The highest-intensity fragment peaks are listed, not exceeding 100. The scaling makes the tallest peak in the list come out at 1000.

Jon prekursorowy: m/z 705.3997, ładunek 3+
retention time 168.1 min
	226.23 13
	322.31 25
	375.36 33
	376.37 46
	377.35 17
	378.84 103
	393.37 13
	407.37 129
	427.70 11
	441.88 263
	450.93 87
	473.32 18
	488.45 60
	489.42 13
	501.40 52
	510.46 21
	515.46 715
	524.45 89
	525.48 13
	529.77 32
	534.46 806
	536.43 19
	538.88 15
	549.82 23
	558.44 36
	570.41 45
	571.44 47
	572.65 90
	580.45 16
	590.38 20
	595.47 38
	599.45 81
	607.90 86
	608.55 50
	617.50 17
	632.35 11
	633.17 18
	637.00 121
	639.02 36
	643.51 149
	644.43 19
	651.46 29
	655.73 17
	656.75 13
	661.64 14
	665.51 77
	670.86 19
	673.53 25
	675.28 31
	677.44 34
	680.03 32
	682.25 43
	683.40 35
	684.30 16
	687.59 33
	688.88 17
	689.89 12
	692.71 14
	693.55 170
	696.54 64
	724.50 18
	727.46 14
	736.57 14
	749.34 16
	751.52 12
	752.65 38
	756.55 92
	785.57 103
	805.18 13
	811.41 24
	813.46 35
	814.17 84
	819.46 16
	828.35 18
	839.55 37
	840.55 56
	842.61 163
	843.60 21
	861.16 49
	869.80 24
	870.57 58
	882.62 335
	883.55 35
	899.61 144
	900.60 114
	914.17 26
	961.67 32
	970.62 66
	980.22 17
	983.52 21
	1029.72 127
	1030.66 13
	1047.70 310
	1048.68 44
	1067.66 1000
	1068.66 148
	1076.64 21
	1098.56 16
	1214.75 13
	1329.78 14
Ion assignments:
375.36  y3 +SLR
488.45  y4 +L
785.57  y7 +PAE
842.61  y8 +G
899.61  y9 +G
1067.66  y11 +PA
534.46  y11²⁺
1214.75  y12 +F
607.90  y12²⁺
651.46  y13²⁺ +S
680.03  y14²⁺ +G
643.51  b5
756.55  b6 +L
378.84  b6²⁺
407.37  b7²⁺ +G
1047.70  b9 +SF
524.45  b9²⁺
637.00  b12²⁺ +PAG
665.51  b13²⁺ +G
814.17  b16²⁺ +PAE
870.57  b17²⁺ +L
914.17  b18²⁺ +S
882.62  b8-H2O
1029.72  b9-H2O
961.67  b19-H2O²⁺
572.65  b4 or b10²⁺
489.42  y4 13C
644.43  b5 13C
843.60  y8 13C
883.55  b8-H2O 13C
1030.66  b9-H2O 13C
1048.68  b9 13C
1068.66  y11 13C
Proposed peptides:
1. (+229.16)-ATAVALGSFPAGGPAELSLR (confident, 99%)
PTMs: a TMT 6/10/11-plex tag on the N-terminus
Error: +1.8 ppm
Bond coverage: 11 of 19
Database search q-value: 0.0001
Protein match: Src-like-adapter 2 (SLA2, Q9H6Q3)
Position in protein: 35-54
Protein's organism: Homo sapiens
Neutral mass: 2113.177 Da
Order taken from the database: A1-A5, P10-A11, P14-E16, L19-R20

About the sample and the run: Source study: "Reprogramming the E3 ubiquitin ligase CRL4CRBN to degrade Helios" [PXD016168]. Species of origin: Homo sapiens. Recorded for this sample: run type: fraction series; strain: Jurkat; material: cells; health: T-cell acute lymphoblastic leukemia cell line; time: 4 hours; tmt channels: vehicle (DMSO) x3, ALV1 1 µM, ALV2 1 µM; fraction: 8. Proteolysis was carried out with trypsin. Measured on Orbitrap Fusion Lumos (CID). The fragment scans are low resolution (about ±0.5 m/z).